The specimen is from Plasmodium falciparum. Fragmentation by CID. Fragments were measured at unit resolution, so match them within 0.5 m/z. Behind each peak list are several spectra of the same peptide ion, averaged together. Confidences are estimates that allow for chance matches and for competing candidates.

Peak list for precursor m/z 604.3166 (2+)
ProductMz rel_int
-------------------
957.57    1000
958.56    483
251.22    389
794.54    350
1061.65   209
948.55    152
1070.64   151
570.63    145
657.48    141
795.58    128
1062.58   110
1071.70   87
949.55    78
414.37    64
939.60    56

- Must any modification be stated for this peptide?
  None to report.

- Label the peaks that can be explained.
  957.57 y7, 958.56 y7 iso1, 251.22 b2, 794.54 y6, 1061.65 b8, 948.55 b7, 1070.64 y8, 570.63 y4, 657.48 y5, 795.58 y6 iso1, 1062.58 b8 iso1, 1071.70 y8 iso1, 949.55 b7 iso1, 414.37 b3, 939.60 y7-H2O

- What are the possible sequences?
  HLYHSFYLK
Estimated confidence: near certain
Lower-ranked matches: -